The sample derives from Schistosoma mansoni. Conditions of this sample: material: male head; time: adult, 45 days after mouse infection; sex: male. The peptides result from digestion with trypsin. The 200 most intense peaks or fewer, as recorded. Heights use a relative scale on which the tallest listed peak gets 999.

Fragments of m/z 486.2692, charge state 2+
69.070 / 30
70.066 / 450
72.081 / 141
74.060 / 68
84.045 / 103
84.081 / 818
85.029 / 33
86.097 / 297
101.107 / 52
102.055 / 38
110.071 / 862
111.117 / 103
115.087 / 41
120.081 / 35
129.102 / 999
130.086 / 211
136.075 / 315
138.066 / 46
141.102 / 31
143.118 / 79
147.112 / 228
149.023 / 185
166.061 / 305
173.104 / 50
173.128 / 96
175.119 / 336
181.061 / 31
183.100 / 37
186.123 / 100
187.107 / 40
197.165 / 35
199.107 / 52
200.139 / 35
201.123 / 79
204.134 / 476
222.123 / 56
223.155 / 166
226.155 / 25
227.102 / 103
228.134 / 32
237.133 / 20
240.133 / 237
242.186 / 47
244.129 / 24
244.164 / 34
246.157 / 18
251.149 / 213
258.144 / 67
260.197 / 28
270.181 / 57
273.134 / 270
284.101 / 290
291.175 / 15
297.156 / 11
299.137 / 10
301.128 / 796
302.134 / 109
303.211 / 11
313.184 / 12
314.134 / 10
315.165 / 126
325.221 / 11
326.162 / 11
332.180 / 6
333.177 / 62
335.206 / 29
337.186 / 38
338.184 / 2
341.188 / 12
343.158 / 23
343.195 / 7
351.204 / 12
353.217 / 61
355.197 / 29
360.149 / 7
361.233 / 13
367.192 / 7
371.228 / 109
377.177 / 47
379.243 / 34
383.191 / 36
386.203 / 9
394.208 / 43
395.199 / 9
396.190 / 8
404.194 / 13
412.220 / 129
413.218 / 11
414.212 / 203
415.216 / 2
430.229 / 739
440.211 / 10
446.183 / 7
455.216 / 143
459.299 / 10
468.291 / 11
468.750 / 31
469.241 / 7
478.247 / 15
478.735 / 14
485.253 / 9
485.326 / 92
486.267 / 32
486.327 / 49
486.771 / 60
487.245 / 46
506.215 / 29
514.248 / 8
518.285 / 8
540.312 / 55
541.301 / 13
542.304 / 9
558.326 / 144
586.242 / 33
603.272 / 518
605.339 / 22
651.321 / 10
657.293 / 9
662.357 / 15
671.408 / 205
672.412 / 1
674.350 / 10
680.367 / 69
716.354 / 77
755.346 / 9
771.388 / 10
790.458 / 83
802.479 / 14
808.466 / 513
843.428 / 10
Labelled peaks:
y1	147.112
y2	204.134
y3	333.177
y4	430.229
y5	558.326
y6	671.408
y7	808.466
b2	301.128
b3	414.212
b7^2	413.218
y1-H2O	129.102
y1-NH3	130.086
y2-H2O	186.123
y2-NH3	187.107
y3-H2O	315.165
y4-H2O	412.220
y5-H2O	540.312
y5-NH3	541.301
y7-H2O	790.458
a2	273.134
prec^2	486.267
int. PE-CO	199.107
int. HL-CO	223.155
int. KP	226.155
int. PE	227.102
int. LK	242.186
int. HL	251.149
int. KPE-H2O	337.186
int. KPE	355.197
int. HLK	379.243
imm P	70.066
imm E-H2O	84.045
imm K-NH3	84.081
imm L/I	86.097
imm K	101.107
imm E	102.055
imm H	110.071
imm Y	136.075
b2 13C	302.134
b3 13C	415.216
y5-NH3 13C	542.304
y6 13C	672.412
Possible identities:
1. YHLKPEGK, 99%
Modifications: none; Chemical formula: C45H70N12O12; Calculated monoisotopic mass: 970.5236 Da; Cleavages seen: 7 of 7; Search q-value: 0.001; Taxon: Schistosoma mansoni; Observed mass: 970.524 Da